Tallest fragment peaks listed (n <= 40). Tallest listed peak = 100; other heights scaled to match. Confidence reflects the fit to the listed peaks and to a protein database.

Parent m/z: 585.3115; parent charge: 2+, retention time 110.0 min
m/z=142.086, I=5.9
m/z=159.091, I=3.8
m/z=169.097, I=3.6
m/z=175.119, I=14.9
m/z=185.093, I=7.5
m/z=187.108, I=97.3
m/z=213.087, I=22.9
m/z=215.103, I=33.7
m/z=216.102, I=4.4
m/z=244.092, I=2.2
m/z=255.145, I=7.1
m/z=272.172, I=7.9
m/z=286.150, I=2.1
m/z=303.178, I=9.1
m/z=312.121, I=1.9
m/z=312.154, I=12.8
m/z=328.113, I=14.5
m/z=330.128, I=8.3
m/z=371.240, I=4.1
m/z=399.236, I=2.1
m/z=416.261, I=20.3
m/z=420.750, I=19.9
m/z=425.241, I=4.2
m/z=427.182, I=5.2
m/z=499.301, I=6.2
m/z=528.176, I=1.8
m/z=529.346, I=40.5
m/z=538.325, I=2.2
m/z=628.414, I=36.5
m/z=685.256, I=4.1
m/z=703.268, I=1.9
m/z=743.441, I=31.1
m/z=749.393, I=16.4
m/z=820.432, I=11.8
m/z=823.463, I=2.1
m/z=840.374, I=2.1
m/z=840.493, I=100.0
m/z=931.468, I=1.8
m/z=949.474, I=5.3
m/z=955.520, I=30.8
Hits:
1) DVDPDVLLQR (confident)
PTMs: none
Chemical formula: C50H84N14O18
Calculated mass: 1168.6088 Da
Precursor error: -0.3 ppm
Bonds covered: 8 of 9
Species: Bdellovibrio bacteriovorus
Precursor neutral mass: 1168.608 Da
Matched peaks:
175.119  y1
303.178  y2
416.261  y3
529.346  y4
628.414  y5
743.441  y6
840.493  y7
420.750  y7++
955.520  y8
215.103  b2
330.128  b3
427.182  b4
286.150  y2-NH3
399.236  y3-NH3
823.463  y7-NH3
312.121  b3-H2O
187.108  a2
185.093  internal DP-CO
213.087  internal DP
312.154  internal VDP
328.113  internal DPD
425.241  internal PDVL
538.325  internal PDVLL

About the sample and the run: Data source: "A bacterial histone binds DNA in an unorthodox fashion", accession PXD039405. The sample: organism: Bdellovibrio bacteriovorus; material: cells; extract: whole cell extract; method: Q Exactive, HCD, 120 min gradient. The proteins were cleaved with trypsin. Frag. method: HCD.